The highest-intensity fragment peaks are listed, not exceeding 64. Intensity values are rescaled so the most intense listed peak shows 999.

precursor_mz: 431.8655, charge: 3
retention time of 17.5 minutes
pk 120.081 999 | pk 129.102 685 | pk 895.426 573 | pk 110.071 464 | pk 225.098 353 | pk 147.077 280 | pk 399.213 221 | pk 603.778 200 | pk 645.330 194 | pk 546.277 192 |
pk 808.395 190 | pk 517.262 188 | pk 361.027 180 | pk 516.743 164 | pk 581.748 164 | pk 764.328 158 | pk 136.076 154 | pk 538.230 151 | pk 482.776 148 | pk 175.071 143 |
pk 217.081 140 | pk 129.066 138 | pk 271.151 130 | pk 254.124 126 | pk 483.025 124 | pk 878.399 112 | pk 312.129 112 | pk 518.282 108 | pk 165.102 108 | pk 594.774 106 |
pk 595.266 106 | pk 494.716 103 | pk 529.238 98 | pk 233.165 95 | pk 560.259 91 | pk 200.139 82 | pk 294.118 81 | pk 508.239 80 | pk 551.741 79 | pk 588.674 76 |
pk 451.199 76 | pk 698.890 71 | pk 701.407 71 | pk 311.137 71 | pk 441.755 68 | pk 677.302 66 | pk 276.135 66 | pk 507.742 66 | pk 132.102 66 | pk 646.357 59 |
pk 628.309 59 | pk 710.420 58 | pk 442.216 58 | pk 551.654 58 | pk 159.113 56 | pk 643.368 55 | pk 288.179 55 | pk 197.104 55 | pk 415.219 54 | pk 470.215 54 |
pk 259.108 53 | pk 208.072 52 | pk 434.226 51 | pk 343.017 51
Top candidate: SSSHSYQRNDL
Conf.: 99%
Mods: none | Molecular formula: C52H80N18O21 | Theoretical neutral mass: 1292.5745 Da | Precursor error: +0.1 ppm | Share of listed intensity explained: 36% | Bonds covered: 7 of 10 | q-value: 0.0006 | Protein match: Proteasome assembly chaperone 2 (PSMG2, Q969U7) | Precursor neutral mass: 1292.575 Da | Order not fixed by the main ion series: Q7-D10
Fragment ions:
- y1 +L, 132.102
- y5, 645.330
- y6 +Y, 808.395
- y7 +S, 895.426
- y8²⁺ +H, 516.743
- y9²⁺ +S, 560.259
- y10²⁺ +S, 603.778
- b2 +SS, 175.071
- b10²⁺, 581.748
- y5-NH3, 628.309
- y7-NH3, 878.399
- y8-H2O²⁺, 507.742
- y10-H2O²⁺, 594.774
- y10-NH3²⁺, 595.266
- a2, 147.077
- internal SSH-H2O, 294.118
- internal SSH, 312.129
- imm. H, 110.071
- imm. Y, 136.076
- y8-H2O²⁺ isotope, 508.239

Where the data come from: Species in the dataset: Escherichia coli and Homo sapiens. Experimental condition: strain: A549; material: cells. A protease was not used on the sample before the peptides were measured. Tandem mass spectra were obtained on Orbitrap Exploris 480 by means of HCD fragmentation.